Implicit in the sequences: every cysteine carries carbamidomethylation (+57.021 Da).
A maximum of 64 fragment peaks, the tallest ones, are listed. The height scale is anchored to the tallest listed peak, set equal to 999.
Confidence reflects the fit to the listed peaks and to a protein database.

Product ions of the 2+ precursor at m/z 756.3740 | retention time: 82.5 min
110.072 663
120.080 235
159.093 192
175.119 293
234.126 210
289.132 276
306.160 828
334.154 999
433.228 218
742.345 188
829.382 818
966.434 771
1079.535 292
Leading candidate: WFVIHSYAGFER, probability 99%
PTMs: none
Chemical formula: C74H98N18O17
Precursor mass error: -1.5 ppm
Intensity explained: 92%
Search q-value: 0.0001
Measured neutral mass: 1510.733 Da
Stretches of unproven order: W1-F2, Y7-E11
Peak identities:
334.154: b2
306.160: a2
829.382: y7
966.434: y8
110.072: imm. H
175.119: y1
1079.535: y9
120.080: imm. F
433.228: b3
159.093: imm. W
742.345: y6

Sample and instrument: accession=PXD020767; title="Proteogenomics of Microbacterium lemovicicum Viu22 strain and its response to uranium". Sample from Microbacterium sp. LEw-1055. Experimental condition: strain: Viu22. The peptides come from proteins digested with trypsin. Spectrometer: Q Exactive HF.